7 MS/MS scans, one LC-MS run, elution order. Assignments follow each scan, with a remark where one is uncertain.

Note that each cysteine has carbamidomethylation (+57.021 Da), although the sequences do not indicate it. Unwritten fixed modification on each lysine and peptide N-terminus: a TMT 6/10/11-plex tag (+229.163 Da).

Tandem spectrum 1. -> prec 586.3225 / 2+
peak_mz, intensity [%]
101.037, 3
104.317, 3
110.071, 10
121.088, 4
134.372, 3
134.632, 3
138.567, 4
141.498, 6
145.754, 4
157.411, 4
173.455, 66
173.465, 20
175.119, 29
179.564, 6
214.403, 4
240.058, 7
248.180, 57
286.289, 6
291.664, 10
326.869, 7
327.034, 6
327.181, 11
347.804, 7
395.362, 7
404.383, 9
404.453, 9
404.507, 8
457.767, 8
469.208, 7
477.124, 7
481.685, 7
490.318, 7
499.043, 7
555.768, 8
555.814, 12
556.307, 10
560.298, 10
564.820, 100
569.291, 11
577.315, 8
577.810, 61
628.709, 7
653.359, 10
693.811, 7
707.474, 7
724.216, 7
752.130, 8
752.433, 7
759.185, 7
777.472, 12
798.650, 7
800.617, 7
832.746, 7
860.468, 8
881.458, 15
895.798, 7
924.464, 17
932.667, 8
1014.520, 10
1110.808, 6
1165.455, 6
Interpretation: unknown

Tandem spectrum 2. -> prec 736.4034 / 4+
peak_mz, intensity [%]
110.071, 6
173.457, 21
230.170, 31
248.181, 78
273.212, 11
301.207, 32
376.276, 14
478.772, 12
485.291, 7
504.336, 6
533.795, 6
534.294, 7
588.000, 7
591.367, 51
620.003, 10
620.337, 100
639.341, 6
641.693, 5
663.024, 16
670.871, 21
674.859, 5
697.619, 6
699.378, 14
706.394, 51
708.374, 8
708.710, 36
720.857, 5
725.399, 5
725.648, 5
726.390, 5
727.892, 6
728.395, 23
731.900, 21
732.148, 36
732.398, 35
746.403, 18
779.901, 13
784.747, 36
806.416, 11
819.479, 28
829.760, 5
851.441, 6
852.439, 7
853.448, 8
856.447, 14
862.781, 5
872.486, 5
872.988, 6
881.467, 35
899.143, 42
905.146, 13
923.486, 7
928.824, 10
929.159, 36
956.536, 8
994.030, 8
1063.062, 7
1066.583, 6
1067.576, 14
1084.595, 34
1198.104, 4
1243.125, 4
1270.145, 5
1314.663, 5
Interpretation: none found

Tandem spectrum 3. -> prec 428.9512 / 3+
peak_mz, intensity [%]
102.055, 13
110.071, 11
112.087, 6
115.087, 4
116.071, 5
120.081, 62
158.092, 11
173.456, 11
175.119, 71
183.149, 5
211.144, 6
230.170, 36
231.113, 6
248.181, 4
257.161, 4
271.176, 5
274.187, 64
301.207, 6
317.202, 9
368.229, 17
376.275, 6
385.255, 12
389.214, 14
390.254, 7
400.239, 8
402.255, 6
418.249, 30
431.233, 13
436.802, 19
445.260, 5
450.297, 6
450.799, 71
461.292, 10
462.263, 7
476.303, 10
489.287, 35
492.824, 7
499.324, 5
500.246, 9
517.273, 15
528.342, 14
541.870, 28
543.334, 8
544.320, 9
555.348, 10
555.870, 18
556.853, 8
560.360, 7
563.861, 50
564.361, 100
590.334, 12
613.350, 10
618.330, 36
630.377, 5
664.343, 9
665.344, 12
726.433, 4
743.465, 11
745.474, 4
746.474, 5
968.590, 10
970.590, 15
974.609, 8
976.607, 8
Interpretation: AELKPLR (60%)
Peak identities:
102.055 → imm E
112.087 → imm R-NH3
158.092 → y1-NH3
175.119 → y1
230.170 → tag ion
271.176 → y2-NH3
301.207 → b1
368.229 → y3-NH3
385.255 → y3
402.255 → a2
450.799 → b4^2+
492.824 → y6^2+
499.324 → b5^2+
543.334 → b3
555.870 → b6^2+
Probably co-isolated: STAEFQDVR (3+, m/z 427.89): y2 274.187, y3 389.214, b2 418.249, b3 489.287, y4 517.273, b4 618.330, y5 664.343

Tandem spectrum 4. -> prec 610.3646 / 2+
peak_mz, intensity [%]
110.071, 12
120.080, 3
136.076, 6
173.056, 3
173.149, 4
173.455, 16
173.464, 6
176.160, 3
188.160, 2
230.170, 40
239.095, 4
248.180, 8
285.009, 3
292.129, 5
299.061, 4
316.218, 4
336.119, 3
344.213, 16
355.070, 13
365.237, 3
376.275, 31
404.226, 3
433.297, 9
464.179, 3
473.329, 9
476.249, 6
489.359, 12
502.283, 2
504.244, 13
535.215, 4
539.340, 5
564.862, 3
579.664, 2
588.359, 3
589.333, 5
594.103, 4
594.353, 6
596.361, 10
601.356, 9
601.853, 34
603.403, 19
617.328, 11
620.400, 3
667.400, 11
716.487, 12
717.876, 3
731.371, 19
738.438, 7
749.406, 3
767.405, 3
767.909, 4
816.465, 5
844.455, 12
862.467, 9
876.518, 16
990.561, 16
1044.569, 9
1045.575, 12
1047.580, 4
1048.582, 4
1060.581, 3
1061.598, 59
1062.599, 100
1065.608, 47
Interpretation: none found

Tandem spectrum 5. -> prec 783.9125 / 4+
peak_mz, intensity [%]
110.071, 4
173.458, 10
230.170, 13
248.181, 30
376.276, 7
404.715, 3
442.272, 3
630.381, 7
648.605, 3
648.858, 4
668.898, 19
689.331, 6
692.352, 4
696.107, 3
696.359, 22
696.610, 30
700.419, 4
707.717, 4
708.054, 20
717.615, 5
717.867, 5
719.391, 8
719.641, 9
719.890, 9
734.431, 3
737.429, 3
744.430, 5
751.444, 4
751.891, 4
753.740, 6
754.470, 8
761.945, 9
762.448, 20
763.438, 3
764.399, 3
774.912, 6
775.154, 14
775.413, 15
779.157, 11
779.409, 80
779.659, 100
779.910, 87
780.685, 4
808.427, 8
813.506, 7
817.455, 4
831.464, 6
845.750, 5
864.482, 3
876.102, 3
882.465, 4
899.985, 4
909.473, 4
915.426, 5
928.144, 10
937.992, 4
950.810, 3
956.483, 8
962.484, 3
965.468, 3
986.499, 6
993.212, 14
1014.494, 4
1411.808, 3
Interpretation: no peptide assigned

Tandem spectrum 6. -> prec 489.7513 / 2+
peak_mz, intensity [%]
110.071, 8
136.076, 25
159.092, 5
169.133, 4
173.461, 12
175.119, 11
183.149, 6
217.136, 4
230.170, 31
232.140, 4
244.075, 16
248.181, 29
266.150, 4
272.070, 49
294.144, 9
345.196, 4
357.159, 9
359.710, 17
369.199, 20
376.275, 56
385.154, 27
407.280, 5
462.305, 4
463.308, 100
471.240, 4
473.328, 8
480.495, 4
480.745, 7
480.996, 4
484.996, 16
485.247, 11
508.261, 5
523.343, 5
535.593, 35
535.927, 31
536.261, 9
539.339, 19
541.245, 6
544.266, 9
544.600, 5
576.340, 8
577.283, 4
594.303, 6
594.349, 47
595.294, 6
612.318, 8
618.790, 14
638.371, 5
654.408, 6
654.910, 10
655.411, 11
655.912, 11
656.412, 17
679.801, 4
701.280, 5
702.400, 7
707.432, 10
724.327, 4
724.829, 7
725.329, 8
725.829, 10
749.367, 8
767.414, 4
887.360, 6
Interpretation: unknown

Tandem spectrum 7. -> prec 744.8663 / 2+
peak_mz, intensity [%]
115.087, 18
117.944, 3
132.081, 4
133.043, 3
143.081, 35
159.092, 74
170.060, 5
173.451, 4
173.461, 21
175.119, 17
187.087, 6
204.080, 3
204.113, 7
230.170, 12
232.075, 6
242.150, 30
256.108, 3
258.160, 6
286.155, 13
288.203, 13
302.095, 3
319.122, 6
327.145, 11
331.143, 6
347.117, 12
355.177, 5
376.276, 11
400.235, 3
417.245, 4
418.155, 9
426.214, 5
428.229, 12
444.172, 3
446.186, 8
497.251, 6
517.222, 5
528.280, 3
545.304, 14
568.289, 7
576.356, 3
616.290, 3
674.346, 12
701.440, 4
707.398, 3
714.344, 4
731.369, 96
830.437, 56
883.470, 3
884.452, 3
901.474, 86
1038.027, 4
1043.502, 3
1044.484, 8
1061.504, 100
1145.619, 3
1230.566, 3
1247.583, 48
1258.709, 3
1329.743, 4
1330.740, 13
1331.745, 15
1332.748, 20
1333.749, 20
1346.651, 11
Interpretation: unassigned

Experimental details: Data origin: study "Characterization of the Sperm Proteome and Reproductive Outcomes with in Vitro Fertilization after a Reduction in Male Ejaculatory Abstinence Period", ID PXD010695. Species of origin: Homo sapiens. Sperm proteins digested with trypsin; label-free LC-MS/MS proteomics and analysis of lysine modifications (trimethyl, butyryl, propionyl, malonyl). Recorded for this sample: material: sperm from semen; clinical group: normal. Protein digestion was performed with trypsin. Acquired on Orbitrap Fusion with HCD.